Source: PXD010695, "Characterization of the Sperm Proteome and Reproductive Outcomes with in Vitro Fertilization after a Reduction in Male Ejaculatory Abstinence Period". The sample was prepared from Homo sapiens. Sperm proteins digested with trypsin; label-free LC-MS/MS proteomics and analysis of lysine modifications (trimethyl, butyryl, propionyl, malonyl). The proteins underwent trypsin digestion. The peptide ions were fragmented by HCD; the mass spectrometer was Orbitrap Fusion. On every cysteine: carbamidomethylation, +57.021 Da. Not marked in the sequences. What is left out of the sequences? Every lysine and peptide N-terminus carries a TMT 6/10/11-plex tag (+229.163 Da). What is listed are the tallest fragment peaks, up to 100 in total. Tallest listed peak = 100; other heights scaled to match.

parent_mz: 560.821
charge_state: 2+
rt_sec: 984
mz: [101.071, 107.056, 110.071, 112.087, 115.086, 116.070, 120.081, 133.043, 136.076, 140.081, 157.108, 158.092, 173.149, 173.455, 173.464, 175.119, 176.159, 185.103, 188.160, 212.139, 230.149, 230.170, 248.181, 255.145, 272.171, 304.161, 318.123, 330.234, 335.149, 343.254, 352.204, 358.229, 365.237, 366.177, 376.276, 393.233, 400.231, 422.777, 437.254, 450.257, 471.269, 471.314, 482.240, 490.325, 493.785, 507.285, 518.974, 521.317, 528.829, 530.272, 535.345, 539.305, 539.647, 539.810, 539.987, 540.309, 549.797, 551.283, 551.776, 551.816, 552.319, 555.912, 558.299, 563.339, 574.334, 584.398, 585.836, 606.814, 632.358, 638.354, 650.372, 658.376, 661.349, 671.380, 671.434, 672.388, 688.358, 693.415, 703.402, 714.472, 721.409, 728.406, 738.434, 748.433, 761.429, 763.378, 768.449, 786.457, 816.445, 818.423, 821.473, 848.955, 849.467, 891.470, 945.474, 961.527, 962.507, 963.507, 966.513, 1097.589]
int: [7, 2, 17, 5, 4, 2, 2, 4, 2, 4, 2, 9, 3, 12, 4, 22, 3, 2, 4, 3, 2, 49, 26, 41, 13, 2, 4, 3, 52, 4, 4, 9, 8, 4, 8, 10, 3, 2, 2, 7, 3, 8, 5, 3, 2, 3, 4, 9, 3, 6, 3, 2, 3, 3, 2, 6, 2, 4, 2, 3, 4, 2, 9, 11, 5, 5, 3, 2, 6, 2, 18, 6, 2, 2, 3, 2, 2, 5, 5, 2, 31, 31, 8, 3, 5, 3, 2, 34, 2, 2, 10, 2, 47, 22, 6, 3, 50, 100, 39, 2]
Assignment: YGLSAQPR
Estimated confidence: near certain
Bonds covered: 7 of 7
Protein match: Elongator complex protein 3 (ELP3, Q9H9T3)
Order not shown by the fragments: none
Assigned peaks:
Imm-Q	101.071
Imm-R-NH3	112.087
Imm-Y	136.076
y1-H2O	157.108
y1-NH3	158.092
y1	175.119
whole tag	230.170
y2-NH3	255.145
y2	272.171
a1	365.237
b1	393.233
y3	400.231
b2	450.257
y4	471.269
a3	535.345
prec-H2O++	551.816
prec-H2O++ isotope	552.319
y5	558.299
b3	563.339
b4-H2O	632.358
b4	650.372
y6	671.380
a5	693.415
b5-H2O	703.402
b5	721.409
y7	728.406
a6	821.473
b6	849.467